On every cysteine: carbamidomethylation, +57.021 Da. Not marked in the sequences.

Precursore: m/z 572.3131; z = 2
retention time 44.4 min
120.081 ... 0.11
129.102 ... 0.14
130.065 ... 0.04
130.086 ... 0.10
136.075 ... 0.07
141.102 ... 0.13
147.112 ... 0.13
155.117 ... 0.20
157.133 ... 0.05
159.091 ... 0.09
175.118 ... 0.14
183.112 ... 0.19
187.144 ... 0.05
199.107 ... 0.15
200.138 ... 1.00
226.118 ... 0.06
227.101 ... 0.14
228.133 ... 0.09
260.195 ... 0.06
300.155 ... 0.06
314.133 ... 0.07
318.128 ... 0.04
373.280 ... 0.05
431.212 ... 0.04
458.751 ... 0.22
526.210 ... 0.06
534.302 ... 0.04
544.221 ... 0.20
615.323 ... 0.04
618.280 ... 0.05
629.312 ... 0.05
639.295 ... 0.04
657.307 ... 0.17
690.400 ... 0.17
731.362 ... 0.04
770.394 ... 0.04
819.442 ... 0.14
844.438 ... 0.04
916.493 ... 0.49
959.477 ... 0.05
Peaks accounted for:
mz,ion
147.112,y1
260.195,y2
373.280,y3
690.400,y6
819.442,y7
916.493,y8
458.751,y8^2
228.133,b2
129.102,y1-18
130.086,y1-17
200.138,a2
199.107,PE-28 internal
227.101,PE internal
314.133,PES internal
318.128,EST internal
431.212,STEI internal
544.221,PESTE internal
657.307,PESTEI internal
Proposed sequence: NIPESTEILK
Est. probability: 99%
Molecular formula: C50H86N12O18; Calculated mass: 1142.6183 Da; Precursor error: -5.8 ppm; Share of listed intensity explained: 67%; Backbone bonds with an ion: 6 of 9; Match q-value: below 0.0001; Organism: Mus musculus; Measured neutral mass: 1142.612 Da

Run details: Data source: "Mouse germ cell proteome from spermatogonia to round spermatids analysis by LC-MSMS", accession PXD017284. The analysed material came from Mus musculus. The sample: material: male germ cells; fraction: fraction 1. Digest: trypsin. Fragmentation by HCD; spectra measured on Q Exactive HF.